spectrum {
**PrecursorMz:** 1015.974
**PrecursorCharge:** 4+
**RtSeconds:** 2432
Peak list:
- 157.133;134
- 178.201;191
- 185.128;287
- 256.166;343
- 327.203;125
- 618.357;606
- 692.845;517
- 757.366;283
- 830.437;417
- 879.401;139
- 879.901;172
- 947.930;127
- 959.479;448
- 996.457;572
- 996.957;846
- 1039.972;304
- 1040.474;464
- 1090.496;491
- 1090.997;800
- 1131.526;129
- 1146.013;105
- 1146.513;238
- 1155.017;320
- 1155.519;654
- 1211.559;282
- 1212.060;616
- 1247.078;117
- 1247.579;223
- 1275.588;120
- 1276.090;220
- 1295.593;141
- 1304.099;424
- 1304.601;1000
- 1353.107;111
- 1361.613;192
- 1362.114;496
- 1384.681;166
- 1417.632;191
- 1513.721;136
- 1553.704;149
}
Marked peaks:
m/z 618.36: y6
m/z 830.44: y8
m/z 959.48: y9
m/z 1131.53: y11
m/z 1384.68: y13
m/z 692.85: y13²⁺
m/z 1513.72: y14
m/z 757.37: y14²⁺
m/z 879.40: y16²⁺
m/z 947.93: y17²⁺
m/z 996.46: y18²⁺
m/z 1039.97: y19²⁺
m/z 1090.50: y20²⁺
m/z 1155.02: y21²⁺
m/z 1211.56: y22²⁺
m/z 1247.08: y23²⁺
m/z 1275.59: y24²⁺
m/z 1304.10: y25²⁺
m/z 1361.61: y26²⁺
m/z 185.13: b2
m/z 256.17: b3
m/z 327.20: b4
m/z 1146.01: y21-H2O²⁺
m/z 1146.51: y21-NH3²⁺
m/z 1295.59: y25-NH3²⁺
m/z 1353.11: y26-NH3²⁺
m/z 157.13: a2
m/z 879.90: y16²⁺ isotope
m/z 996.96: y18²⁺ isotope
m/z 1040.47: y19²⁺ isotope
m/z 1091.00: y20²⁺ isotope
m/z 1155.52: y21²⁺ isotope
m/z 1212.06: y22²⁺ isotope
m/z 1247.58: y23²⁺ isotope
m/z 1276.09: y24²⁺ isotope
m/z 1304.60: y25²⁺ isotope
m/z 1362.11: y26²⁺ isotope
Ranked matches:
1) LAAAQGQTSQGPTQDGGALETSPHEDEPRGDEPDVASVSR, 99%
Modifications: none; Monoisotopic mass: 4059.8642 Da; Intensity explained: 96%; Backbone bonds with an ion: 20 of 39; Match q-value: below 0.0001; Observed mass: 4059.867 Da

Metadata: The origin of the sample is Mus musculus. Conditions of this sample: run type: fraction series; material: liver; genotype: Hlcs floxed; time: 24 h fasted; tmt mix: eGFP-injected control and iCre-injected Hlcs liver knockout; fraction: 24. The proteins underwent trypsin digestion. Fragment spectra were generated by HCD and measured on Orbitrap Fusion Lumos.